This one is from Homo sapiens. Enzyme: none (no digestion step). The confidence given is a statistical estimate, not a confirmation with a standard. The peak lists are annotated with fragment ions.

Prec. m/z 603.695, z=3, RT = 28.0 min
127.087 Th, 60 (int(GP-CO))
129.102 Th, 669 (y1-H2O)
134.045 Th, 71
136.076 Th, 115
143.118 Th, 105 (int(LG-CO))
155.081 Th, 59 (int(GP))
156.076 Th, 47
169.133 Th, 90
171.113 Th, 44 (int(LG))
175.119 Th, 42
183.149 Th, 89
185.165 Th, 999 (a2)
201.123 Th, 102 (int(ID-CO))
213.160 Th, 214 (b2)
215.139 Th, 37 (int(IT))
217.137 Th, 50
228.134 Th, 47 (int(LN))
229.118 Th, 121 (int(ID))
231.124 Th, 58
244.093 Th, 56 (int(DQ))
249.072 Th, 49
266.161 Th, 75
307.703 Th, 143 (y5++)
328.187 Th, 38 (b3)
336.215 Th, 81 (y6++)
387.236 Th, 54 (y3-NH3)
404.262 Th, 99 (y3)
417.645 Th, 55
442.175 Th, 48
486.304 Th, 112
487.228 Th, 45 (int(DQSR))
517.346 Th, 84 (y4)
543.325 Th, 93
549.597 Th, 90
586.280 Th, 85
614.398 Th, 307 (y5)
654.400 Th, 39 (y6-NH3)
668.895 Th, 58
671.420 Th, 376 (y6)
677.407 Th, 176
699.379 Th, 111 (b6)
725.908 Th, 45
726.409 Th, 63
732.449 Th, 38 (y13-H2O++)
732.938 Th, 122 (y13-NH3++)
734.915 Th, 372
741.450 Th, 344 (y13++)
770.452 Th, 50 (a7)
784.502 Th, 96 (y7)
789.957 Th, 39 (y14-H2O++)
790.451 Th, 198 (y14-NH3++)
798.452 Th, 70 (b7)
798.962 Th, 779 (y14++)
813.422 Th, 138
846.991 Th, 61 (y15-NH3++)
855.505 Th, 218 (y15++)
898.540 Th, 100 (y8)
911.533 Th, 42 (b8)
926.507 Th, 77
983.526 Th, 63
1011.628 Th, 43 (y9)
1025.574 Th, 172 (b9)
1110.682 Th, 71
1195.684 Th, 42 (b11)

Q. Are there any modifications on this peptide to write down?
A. No, nothing to report.

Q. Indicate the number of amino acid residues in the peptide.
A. The peptide has 16 residues.

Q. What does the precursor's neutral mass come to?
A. From (m/z − 1.00728) × 3 we get 1808.063 Da.

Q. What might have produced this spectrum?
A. VIDQSRVLNLGPITRK (0.99)

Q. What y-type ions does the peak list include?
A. y3, y4, y5, y6, y7, y8, y9, y13, y14 and y15.

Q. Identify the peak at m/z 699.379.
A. m/z 699.379 is labelled b6, which refers to the first 6 residues (VIDQSR), charge 1+.

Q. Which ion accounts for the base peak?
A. Ion: a2. m/z: 185.165. Corresponds to the first 2 residues (VI), charge 1+, minus CO.